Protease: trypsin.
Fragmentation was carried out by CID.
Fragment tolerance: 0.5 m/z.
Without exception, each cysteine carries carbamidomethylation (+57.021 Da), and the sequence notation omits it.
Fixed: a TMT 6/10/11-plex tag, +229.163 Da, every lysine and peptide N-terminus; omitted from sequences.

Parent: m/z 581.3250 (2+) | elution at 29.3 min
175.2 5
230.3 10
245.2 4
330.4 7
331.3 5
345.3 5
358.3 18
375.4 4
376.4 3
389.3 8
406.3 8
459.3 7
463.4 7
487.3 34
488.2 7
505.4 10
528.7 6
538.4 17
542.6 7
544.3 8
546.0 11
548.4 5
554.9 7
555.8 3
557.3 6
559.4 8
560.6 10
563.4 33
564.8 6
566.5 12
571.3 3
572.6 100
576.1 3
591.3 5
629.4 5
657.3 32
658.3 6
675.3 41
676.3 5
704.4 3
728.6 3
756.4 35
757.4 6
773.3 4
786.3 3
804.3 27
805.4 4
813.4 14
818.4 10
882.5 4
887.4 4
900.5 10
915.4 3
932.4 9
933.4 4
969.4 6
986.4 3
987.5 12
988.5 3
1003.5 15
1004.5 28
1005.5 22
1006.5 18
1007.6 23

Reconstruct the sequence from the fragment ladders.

Neutral precursor mass: 1160.635 Da, from m/z 581.3250 at charge 2+.

y ions read from the C-terminal end; the starting point is water plus a proton (19.018):
y1 175.2: +156.2 = R
y 406.3: +231.1 = a gap, perhaps A + C(+57.02)
y 505.4: +99.1 = V
y 675.3: +169.9 = a gap, perhaps A + V, or G + L/I
y 804.3: +129.0 = E
The last y ion falls 357.3 short of MH+, which corresponds to Q with the terminal +229.16

Stepping through the b ions from the N-terminus, beginning from a proton (1.007):
b1 358.3: +357.3 = Q with the terminal +229.16
b2 487.3: +129.0 = E
b3 544.3: +57.0 = G
b4 657.3: +113.0 = L/I
b5 756.4: +99.1 = V
b6 813.4: +57.0 = G
b7 900.5: +87.1 = S
b8 987.5: +87.0 = S
Delta (MH+ - H2O - last b): 156.1 = R

So the match is QEGIVGSSR, and its mass works out to 1160.635 Da. The mass differences alone cannot distinguish L from I.

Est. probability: 0.99
Peak assignments:
- 175.2: y1
- 358.3: b1
- 406.3: y4
- 459.3: a2
- 487.3: b2
- 505.4: y5
- 544.3: b3
- 572.6: p-H2O++
- 657.3: b4
- 675.3: y7
- 676.3: y7 isotope
- 756.4: b5
- 757.4: b5 isotope
- 786.3: y8-H2O
- 804.3: y8
- 805.4: y8 isotope
- 813.4: b6
- 882.5: b7-H2O
- 900.5: b7
- 969.4: b8-H2O
- 987.5: b8
- 988.5: b8 isotope